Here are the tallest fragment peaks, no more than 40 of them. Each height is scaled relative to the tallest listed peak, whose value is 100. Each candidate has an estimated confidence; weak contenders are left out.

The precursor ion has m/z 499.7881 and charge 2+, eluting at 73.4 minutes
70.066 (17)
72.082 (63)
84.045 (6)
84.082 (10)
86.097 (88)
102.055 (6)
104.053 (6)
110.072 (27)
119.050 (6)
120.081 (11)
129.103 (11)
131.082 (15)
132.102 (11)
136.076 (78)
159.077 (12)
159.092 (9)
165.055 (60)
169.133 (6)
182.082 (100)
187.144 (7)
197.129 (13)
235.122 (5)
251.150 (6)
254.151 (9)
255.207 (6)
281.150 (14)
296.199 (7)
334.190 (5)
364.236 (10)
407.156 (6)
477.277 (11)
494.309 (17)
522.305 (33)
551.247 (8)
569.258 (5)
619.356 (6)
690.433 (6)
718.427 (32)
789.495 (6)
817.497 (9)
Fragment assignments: {"y1": 182.08, "imm(L/I)": 86.10, "imm(Y)": 136.08, "imm(V)": 72.08, "b5": 522.31, "b7": 718.43, "imm(H)": 110.07, "a5": 494.31, "imm(P)": 70.07, "a2": 131.08, "y2": 281.15, "internal PV": 197.13, "b2": 159.08, "y4": 477.28, "internal LLH": 364.24, "b8": 817.50, "b3-18": 254.15, "internal PVV": 296.20, "b6": 619.36, "internal LH": 251.15, "internal PV-28": 169.13, "a7": 690.43, "internal HP": 235.12, "internal HPV": 334.19}
Proposed peptide: ASLLHPVVY
Estimated confidence: very high, 99%
Modifications: none
Formula: C48H75N11O12
Calculated mass: 997.5597 Da
Precursor error: +2.0 ppm
Matched intensity: 77%
Bond coverage: 5 of 8
Source protein: Adhesion G protein-coupled receptor A3 (ADGRA3, Q8IWK6)

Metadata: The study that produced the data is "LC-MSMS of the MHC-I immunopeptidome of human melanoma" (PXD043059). The material is from Homo sapiens. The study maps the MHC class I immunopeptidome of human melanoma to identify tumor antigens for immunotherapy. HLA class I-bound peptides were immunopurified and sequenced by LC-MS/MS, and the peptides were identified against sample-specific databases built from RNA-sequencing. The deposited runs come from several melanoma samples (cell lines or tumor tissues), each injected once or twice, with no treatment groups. The peptides were not produced by a protease digestion step. The instrument in this experiment was orbitrap.